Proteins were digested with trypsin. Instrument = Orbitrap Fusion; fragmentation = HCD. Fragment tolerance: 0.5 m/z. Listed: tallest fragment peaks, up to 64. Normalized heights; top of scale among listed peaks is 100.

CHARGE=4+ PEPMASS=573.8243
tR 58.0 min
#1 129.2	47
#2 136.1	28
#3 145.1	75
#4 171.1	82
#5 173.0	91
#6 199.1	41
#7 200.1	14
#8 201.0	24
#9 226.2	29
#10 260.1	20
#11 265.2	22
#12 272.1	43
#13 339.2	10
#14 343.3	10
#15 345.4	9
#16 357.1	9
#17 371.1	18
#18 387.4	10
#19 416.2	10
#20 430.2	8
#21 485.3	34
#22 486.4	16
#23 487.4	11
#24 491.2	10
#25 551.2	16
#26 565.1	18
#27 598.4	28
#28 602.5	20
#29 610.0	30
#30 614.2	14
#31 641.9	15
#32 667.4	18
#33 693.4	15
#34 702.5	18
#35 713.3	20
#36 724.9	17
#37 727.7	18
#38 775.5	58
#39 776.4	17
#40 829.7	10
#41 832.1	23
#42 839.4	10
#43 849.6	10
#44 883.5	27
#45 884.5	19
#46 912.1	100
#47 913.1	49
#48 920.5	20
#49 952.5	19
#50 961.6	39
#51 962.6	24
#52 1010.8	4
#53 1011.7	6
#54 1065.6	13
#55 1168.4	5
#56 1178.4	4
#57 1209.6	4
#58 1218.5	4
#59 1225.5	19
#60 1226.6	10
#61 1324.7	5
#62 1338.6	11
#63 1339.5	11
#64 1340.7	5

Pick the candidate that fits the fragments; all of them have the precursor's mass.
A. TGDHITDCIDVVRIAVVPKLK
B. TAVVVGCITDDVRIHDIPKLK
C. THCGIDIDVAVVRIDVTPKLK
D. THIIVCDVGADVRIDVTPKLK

Answer: B

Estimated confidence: 99%
Ions assigned:
ion	m/z
a2	145.1
b2	173.0
y2	260.1
b3	272.1
y6^2	357.1
b4	371.1
y4	485.3
y5	598.4
y10^2	610.0
y11^2	667.4
y12^2	724.9
y13^2	775.5
y14^2	832.1
y15^2	883.5
y16^2	912.1
y17^2	961.6
y18^2	1010.8